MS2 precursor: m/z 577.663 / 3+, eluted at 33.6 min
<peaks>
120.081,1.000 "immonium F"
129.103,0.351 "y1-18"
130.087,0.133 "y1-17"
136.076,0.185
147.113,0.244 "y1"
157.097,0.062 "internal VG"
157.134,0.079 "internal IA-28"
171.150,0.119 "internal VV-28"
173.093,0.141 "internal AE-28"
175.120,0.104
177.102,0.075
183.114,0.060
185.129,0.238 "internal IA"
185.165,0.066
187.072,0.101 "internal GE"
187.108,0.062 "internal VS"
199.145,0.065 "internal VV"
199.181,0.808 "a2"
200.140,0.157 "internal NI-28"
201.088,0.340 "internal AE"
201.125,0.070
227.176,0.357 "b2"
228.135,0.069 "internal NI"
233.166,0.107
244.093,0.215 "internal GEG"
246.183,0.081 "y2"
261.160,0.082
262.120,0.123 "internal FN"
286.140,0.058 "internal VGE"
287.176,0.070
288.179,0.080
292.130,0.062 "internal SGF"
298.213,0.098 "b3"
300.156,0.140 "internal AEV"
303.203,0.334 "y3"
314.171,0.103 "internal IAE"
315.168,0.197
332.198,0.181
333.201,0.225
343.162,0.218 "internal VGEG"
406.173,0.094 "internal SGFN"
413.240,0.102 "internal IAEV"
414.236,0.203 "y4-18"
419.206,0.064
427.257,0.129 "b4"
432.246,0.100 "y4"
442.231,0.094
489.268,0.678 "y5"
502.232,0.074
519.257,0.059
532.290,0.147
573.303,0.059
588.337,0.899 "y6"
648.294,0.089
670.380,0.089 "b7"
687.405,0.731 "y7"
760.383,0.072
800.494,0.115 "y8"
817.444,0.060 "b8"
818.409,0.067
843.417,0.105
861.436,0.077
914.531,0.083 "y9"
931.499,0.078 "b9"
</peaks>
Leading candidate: LIAEVSGFNIVVGEGVK [99%]
Formula: C79H131N19O24 | Monoisotopic mass: 1729.9614 Da | Neutral mass: 1729.967 Da | Order not shown by the fragments: V5-G7

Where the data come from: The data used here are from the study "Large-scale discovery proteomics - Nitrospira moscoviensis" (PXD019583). The sample was taken from Nitrospira moscoviensis. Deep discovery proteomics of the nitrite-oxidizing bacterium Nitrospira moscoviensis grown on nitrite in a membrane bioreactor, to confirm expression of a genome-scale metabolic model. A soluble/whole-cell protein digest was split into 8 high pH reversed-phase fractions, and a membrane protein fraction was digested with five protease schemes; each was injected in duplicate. Experimental condition: strain: M-1; genome: NZ_CP011801.1; material: cells; medium: NOB mineral salts medium with nitrite; setting: membrane bioreactor, steady state; extract: membrane protein fraction (DDM solubilised). The protease used was trypsin. Instrument = Q Exactive.